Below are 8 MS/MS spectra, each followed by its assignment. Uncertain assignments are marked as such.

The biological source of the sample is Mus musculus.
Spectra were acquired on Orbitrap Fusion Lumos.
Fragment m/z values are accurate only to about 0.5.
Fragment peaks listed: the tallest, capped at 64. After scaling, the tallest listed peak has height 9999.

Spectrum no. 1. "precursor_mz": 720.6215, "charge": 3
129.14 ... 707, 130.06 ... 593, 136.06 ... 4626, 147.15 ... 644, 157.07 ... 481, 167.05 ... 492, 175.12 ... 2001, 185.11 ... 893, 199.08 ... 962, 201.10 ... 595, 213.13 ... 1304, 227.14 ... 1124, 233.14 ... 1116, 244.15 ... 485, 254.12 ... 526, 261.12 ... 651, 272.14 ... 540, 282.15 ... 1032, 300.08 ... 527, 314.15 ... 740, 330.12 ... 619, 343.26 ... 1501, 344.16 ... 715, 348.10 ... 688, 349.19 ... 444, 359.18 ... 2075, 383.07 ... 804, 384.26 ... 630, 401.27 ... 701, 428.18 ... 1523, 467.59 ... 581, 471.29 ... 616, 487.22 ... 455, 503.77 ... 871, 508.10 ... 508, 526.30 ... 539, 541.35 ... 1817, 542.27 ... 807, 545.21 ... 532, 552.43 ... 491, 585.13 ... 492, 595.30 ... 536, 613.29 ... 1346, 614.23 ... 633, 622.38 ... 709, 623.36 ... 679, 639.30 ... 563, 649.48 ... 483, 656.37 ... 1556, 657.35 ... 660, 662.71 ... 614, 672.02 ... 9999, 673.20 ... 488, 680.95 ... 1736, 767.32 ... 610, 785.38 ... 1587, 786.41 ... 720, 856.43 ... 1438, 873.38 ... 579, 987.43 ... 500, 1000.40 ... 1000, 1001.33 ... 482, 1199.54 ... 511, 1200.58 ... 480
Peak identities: y1 175.12; y3 359.18; y4 526.30; y11++ 649.48; b3 300.08; y1-H2O 157.07; y2-H2O 244.15; y4-H3PO4 428.18; y4-H2O 508.10; y5-H3PO4 541.35; y6-H3PO4 656.37; y7-H3PO4 785.38; y8-H3PO4 856.43; y9-H3PO4 987.43; y11-H3PO4 1199.54; b2-H2O 185.11; b3-H2O 282.15; a3 272.14; imm Y 136.06; y6-H3PO4 isotope 657.35; y7-H3PO4 isotope 786.41
Sequence: DSPYPESSPDMAEDLS[Phospho]PSR [95%]
PTMs: phosphorylation on S16; Formula: C86H131N22O39PS; Error: +1.1 ppm; Matched intensity: 37%; Organism: Mus musculus; Residues the ladder does not order: D1-P3, Y4-S8, P9-L15, P17-S18

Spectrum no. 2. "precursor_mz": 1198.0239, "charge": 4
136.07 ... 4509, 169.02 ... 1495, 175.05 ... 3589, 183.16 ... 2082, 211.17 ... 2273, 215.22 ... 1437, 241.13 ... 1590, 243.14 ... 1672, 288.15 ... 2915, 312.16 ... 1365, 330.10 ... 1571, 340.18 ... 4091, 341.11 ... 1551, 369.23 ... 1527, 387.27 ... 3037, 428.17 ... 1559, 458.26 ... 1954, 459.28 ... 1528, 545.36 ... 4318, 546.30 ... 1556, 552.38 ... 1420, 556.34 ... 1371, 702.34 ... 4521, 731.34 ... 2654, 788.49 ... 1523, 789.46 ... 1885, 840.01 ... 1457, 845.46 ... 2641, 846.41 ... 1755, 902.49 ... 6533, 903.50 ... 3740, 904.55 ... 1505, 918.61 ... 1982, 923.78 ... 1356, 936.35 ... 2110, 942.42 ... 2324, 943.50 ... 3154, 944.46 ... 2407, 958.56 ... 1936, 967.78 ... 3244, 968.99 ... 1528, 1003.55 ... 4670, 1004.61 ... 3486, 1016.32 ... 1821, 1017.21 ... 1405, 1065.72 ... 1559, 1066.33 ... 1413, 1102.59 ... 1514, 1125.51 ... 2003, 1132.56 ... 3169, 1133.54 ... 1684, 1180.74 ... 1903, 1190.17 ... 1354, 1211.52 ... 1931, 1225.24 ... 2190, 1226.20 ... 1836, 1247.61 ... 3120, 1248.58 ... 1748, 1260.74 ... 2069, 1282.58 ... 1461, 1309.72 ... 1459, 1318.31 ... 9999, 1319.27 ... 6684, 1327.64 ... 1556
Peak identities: -
Sequence: unknown

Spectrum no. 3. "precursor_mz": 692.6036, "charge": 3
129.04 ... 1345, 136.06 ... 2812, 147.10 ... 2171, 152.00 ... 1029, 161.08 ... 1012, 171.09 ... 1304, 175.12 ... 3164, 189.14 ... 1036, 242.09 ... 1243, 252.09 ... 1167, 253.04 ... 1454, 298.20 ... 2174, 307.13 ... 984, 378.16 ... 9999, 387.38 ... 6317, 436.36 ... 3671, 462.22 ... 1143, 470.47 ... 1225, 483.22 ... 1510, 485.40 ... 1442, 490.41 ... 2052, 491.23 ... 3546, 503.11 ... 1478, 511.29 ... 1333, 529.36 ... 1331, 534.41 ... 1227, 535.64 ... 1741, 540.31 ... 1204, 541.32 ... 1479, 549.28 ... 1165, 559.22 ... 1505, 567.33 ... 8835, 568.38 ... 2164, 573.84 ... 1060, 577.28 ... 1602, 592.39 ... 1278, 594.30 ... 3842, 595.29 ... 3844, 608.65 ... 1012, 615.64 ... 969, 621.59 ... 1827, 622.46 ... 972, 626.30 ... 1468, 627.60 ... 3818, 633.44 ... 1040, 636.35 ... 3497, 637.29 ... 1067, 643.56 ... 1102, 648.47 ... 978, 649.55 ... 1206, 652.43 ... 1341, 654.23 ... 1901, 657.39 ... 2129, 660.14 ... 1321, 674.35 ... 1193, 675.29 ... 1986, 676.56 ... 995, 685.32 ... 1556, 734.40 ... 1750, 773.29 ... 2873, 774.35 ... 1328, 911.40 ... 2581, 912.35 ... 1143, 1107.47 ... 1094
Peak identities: y1 175.12; y5 567.33; y6 734.40; y7++ 436.36; y9++ 534.41; b2 189.14; b5 511.29; b6 626.30; y5-H2O 549.28; y6-H3PO4 636.35; y7-H3PO4 773.29; y7-H3PO4++ 387.38; y11-H3PO4++ 633.44; b2-H2O 171.09; b3-H2O 242.09; b9-H3PO4 911.40; b11-H3PO4 1107.47; b11-H2O++ 594.30; a2 161.08; precursor-H3PO4+++ 660.14; y5 isotope 568.38; y6-H3PO4 isotope 637.29; y7-H3PO4 isotope 774.35; b9-H3PO4 isotope 912.35
Sequence: STANHDSES[Phospho]PVHS[Phospho]PSAHR [90%]; else STANHDS[Phospho]ESPVHS[Phospho]PSAHR [5%]
PTMs: phosphorylation on S9 and phosphorylation on S13; Formula: C77H120N28O36P2; Error: -0.3 ppm; Matched intensity: 43%; Organism: Mus musculus; Residues the ladder does not order: S1-T2, A3-H5, S7-S9, P10-V11, P14-H17

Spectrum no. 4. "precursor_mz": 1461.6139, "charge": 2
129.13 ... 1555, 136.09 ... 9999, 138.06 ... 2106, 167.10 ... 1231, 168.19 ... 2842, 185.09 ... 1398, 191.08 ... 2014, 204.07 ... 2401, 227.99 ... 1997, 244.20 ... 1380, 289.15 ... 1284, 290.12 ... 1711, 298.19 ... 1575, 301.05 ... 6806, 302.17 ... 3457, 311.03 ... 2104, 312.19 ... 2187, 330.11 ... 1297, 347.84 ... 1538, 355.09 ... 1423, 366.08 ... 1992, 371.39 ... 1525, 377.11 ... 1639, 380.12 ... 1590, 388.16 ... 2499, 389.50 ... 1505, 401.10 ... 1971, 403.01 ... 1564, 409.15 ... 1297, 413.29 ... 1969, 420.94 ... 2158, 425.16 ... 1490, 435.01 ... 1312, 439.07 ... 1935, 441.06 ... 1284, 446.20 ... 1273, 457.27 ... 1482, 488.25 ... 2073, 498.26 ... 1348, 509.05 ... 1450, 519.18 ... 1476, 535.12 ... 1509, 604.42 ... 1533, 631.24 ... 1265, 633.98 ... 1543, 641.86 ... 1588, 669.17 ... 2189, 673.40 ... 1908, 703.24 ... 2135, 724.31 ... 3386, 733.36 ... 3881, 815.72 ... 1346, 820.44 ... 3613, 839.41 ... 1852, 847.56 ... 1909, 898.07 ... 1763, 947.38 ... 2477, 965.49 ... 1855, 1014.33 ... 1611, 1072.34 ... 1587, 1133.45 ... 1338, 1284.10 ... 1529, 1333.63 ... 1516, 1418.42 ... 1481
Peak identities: -
Sequence: unassigned

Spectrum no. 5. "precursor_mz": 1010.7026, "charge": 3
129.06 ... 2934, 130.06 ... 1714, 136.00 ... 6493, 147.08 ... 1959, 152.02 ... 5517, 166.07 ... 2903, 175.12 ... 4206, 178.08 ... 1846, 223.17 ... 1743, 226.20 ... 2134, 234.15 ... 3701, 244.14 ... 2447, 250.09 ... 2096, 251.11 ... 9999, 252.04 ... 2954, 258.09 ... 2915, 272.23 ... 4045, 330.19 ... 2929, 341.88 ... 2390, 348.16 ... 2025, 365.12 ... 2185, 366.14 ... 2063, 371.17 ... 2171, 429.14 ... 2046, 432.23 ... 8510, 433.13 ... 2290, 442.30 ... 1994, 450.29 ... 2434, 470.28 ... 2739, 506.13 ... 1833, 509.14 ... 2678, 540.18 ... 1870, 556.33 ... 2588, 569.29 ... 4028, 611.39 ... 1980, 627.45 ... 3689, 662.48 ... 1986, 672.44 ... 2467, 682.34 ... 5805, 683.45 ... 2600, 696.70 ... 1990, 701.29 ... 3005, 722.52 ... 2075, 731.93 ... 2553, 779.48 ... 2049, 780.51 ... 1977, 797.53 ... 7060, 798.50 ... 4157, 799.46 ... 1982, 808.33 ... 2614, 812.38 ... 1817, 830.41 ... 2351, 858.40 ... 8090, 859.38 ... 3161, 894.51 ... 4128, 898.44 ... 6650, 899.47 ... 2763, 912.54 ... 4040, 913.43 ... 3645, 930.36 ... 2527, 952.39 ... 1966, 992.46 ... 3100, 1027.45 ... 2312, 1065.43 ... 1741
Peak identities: -
Sequence: no peptide assigned

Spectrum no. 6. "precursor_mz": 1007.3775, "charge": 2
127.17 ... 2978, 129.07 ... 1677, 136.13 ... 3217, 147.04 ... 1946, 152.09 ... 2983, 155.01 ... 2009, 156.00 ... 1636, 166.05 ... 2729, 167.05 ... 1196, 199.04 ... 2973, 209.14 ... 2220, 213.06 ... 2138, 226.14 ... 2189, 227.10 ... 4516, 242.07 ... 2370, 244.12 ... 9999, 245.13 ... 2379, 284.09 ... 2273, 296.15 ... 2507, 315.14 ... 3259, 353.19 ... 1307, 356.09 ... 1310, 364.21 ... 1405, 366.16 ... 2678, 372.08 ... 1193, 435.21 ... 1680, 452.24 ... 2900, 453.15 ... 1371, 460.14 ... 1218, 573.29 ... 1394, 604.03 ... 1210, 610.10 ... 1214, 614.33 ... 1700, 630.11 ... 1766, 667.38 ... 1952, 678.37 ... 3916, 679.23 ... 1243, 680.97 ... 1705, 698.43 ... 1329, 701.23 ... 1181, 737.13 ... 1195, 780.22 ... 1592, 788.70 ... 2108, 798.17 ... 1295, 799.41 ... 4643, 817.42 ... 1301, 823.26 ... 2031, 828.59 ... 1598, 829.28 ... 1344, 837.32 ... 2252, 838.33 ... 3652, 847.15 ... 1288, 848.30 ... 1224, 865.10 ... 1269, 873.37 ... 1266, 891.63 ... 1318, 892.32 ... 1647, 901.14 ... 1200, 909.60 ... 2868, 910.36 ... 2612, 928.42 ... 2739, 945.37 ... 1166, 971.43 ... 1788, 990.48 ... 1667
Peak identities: y1 147.04; y2 244.12; y3 315.14; y4 452.24; y6 678.37; b2 155.01; y1-H2O 129.07; y2-H2O 226.14; y2-NH3 227.10; y4-NH3 435.21; a2 127.17; y6 isotope 679.23
Sequence: GPS[Phospho]PEGSSSSESS[Phospho]PEHAPK [15%]; else GPSPEGSS[Phospho]SSESS[Phospho]PEHAPK [15%]; else GPSPEGSSSSES[Phospho]S[Phospho]PEHAPK [15%]; else GPSPEGSSSS[Phospho]ESS[Phospho]PEHAPK [15%]

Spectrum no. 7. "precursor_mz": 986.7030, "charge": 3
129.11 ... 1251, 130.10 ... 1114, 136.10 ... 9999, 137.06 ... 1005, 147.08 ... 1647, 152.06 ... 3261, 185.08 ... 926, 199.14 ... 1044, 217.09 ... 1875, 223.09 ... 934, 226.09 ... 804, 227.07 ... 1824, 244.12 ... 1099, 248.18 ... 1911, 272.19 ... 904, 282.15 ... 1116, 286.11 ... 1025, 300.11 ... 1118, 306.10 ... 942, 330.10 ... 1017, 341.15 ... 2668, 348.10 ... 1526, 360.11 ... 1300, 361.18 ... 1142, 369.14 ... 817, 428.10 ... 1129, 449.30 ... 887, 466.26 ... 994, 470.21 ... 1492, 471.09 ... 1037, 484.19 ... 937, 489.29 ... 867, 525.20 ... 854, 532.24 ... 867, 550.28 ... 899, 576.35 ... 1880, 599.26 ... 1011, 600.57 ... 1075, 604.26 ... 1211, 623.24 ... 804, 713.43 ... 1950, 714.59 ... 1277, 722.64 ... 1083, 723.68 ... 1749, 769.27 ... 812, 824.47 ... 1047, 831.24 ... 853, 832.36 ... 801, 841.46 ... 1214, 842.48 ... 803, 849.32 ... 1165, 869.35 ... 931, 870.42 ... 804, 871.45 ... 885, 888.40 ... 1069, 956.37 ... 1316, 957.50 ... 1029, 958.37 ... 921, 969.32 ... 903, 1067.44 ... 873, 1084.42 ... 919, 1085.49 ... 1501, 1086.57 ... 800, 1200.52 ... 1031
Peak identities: y1 147.08; y2 248.18; y4 489.29; y5 576.35; y6 713.43; y7 841.46; y8 956.37; y9 1085.49; y10 1200.52; y1-H2O 129.11; y7-NH3 824.47; b3-H3PO4 348.10; b3-H2O 428.10; b5-H3PO4 550.28; b15-H3PO4++ 888.40; imm Y 136.10; y7 isotope 842.48; y9 isotope 1086.57
Sequence: YS[Phospho]DTTDS[Phospho]DPENEPFDEDQHSQITK [65%]; else YS[Phospho]DTT[Phospho]DSDPENEPFDEDQHSQITK [10%]; else YSDT[Phospho]TDS[Phospho]DPENEPFDEDQHSQITK [10%]; else YSDTT[Phospho]DS[Phospho]DPENEPFDEDQHSQITK [5%]
Organism: Mus musculus

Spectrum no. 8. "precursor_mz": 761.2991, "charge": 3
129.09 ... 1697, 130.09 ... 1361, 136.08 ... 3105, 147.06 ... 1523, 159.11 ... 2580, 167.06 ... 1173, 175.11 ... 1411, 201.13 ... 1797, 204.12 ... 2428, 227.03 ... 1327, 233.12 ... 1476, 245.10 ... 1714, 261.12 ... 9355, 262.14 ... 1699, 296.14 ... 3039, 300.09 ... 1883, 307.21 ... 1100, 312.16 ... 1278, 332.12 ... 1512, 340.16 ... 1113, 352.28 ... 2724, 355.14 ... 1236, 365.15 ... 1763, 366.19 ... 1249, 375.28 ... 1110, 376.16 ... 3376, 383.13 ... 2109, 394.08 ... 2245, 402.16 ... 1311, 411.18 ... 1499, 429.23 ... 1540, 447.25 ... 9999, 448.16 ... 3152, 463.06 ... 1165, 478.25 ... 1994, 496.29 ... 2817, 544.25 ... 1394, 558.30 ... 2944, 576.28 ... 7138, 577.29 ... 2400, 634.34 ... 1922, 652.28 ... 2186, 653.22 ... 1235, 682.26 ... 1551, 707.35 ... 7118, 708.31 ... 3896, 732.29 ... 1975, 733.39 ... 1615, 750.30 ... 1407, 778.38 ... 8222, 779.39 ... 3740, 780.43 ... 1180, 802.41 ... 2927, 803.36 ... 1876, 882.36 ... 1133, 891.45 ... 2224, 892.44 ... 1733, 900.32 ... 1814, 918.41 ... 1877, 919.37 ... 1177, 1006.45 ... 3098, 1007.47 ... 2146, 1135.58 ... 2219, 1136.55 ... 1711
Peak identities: y1 147.06; y2 204.12; y3 261.12; y4 447.25; y5 576.28; y6 707.35; y7 778.38; y8 891.45; y9 1006.45; y10 1135.58; b3 394.08; y1-H2O 129.09; y4-H2O 429.23; y5-H2O 558.30; b2-H3PO4 167.06; b3-H3PO4 296.14; b4-H3PO4 383.13; b5-H3PO4 496.29; b7-H3PO4 750.30; b9-H3PO4 or b16++ 918.41; imm W 159.11; y4 isotope 448.16; y5 isotope 577.29; y6 isotope 708.31; y7 isotope 779.39; y9 isotope 1007.47; y10 isotope 1136.55
Sequence: S[Phospho]PESLSS[Phospho]PAMEDLAMEWGGK [70%]; else S[Phospho]PESLS[Phospho]SPAMEDLAMEWGGK [30%]
Organism: Mus musculus